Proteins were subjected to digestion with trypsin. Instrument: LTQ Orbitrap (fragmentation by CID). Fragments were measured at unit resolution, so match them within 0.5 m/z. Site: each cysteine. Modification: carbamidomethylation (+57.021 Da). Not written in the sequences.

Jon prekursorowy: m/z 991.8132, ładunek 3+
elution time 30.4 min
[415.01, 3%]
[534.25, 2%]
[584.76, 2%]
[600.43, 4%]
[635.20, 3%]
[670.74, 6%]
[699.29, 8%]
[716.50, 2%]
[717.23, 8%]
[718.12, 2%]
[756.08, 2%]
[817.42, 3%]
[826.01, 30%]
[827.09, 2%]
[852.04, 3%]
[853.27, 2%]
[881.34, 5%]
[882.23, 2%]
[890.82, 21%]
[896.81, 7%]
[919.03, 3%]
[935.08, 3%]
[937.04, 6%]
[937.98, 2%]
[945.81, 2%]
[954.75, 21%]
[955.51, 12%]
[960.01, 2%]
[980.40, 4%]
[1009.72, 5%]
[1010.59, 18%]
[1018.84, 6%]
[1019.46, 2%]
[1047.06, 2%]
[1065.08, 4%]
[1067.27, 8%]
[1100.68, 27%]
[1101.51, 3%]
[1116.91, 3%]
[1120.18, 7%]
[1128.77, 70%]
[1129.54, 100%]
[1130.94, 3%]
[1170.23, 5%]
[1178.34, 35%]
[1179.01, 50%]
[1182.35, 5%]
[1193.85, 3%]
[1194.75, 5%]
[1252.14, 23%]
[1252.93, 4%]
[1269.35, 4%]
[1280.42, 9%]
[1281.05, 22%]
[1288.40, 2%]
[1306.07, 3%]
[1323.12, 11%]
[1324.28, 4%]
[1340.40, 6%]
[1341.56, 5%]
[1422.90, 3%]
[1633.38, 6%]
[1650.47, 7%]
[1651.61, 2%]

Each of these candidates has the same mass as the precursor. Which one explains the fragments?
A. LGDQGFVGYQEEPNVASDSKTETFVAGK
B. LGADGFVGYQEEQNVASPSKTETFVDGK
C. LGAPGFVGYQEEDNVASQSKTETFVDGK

Option A. Matched b and y ions per candidate: 25 for A, 6 for B and 2 for C.

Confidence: 99%
Assigned peaks: [(1128.77, "y21^2+"), (1179.01, "y22^2+"), (826.01, "y16^2+"), (1100.68, "y20^2+"), (1252.14, "y23^2+ or y12-NH3"), (1281.05, "y24^2+"), (954.75, "y18^2+"), (1323.12, "b12"), (717.23, "b7"), (1067.27, "y10"), (1650.47, "y16"), (1018.84, "y19^2+"), (1340.40, "y13"), (937.04, "b9"), (1633.38, "b15"), (1341.56, "y13 isotope"), (1182.35, "y11"), (1269.35, "y12"), (1324.28, "b12 isotope"), (1065.08, "b10"), (980.40, "y9"), (919.03, "b9-H2O"), (852.04, "y8"), (635.20, "y12^2+"), (718.12, "b7 isotope"), (937.98, "b9 isotope"), (756.08, "b8-H2O"), (1651.61, "y16 isotope")]